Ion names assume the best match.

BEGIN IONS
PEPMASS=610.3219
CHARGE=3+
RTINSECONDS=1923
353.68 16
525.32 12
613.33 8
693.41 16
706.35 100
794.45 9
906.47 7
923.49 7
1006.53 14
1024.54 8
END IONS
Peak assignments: y(6)+ 706.35; y(6)++ 353.68; b(7)+ 693.41; b(10)-H2O+ 1006.53; b(5)+ 525.32; b(8)+ 794.45; b(10)+ 1024.54; b(9)+ 923.49; y(8)+ 906.47
Candidate sequences:
1. IRPASPATETVPAFSER: good
PTMs: none
Chemical formula: C80H129N23O26
Calculated mass: 1827.9479 Da
Precursor error: -2.2 ppm
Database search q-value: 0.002
Source protein: Staphylococcal nuclease domain-containing protein 1 (SND1, Q7KZF4)
Location: 422-438
Species: Homo sapiens
Precursor neutral mass: 1827.944 Da
Termini: one end was not made by the enzyme
Order not shown by the fragments: I1-S5, P6-A7, P12-R17

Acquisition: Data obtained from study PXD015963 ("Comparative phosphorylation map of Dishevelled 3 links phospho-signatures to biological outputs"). Organism: Homo sapiens. Conditions of this sample: strain: HEK293T; material: cells, anti-FLAG immunoprecipitate (DVL3 gel band); genotype: FLAG-DVL3 overexpression; treatment: NEK2 co-expression; extract: unenriched digest. Cleavage enzyme: trypsin. Fragment spectra were generated by HCD and measured on LTQ Orbitrap Elite.